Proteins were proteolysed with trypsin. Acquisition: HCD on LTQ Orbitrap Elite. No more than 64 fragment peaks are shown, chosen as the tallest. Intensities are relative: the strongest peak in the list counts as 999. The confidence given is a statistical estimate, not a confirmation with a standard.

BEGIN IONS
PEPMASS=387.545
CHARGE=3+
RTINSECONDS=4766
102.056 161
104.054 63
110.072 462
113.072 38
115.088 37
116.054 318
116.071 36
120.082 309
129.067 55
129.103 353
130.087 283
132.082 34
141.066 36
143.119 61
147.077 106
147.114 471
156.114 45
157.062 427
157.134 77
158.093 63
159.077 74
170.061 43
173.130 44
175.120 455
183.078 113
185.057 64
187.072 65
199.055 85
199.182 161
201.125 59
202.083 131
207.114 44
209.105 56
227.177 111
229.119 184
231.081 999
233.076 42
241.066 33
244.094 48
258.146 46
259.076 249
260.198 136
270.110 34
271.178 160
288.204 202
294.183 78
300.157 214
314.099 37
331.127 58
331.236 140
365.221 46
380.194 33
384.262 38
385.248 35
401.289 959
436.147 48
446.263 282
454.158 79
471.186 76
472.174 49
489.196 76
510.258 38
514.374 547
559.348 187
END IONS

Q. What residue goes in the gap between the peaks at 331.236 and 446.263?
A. For a gap of 115.027, the match is aspartate (D), with residue mass 115.027.

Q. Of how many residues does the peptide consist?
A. It contains 11 residues.

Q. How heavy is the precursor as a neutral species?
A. Computed: 1159.613 Da. Method: (m/z − 1.00728) × 3.

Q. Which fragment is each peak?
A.
* 147.114 = y1+
* 129.103 = y1-H2O+
* 130.087 = y1-NH3+
* 446.263 = y4+
* 559.348 = y5+
* 102.056 = imm(E)
* 331.236 = y3+
* 260.198 = y2+
* 202.083 = b2+
* 489.196 = b5+
* 471.186 = b5-H2O+
* 185.057 = b2-NH3+
* 331.127 = b3+
* 472.174 = b5-NH3+
* 314.099 = b3-NH3+

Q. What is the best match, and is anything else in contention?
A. {"SNETGILDAIK": "99%"}

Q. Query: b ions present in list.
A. b2, b3 and b5.

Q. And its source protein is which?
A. ATP synthase subunit alpha (ATP1, A0A1D8PDC4), residues 512 to 522.

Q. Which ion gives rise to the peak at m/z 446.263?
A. The peak at m/z 446.263 is assigned to y4+, which represents the last 4 residues (DAIK), charge 1+.